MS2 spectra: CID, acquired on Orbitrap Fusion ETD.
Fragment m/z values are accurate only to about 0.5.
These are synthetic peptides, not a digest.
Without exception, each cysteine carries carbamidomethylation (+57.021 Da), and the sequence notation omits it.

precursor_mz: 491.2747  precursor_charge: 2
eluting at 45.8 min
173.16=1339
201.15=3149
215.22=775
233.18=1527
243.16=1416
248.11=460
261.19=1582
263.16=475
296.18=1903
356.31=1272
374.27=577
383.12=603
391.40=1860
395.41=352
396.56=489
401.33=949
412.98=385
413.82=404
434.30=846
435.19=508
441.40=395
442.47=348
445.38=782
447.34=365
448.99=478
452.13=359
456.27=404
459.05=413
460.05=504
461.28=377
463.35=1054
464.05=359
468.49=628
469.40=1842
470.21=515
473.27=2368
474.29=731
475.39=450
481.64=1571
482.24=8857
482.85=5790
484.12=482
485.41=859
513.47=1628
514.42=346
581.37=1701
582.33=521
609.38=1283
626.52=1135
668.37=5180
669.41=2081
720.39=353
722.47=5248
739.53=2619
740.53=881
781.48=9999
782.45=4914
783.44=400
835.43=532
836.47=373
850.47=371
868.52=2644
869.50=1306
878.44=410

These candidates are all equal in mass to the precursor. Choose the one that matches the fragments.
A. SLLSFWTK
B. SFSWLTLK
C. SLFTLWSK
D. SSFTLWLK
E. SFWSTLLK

Option A. Matched b and y ion counts: 10 for A, 5 for B, 6 for C, 3 for D and 6 for E.

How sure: 0.98
Peak identities: a2 at 173.16 | b2 at 201.15 | y2 at 248.11 | b3-H2O at 296.18 | y6 2+ at 391.40 | b4 at 401.33 | y3 at 434.30 | precursor-H2O 2+ at 482.24 | y4 at 581.37 | y4 isotope at 582.33 | y5 at 668.37 | y5 isotope at 669.41 | y6 at 781.48 | y6 isotope at 782.45 | b7 at 835.43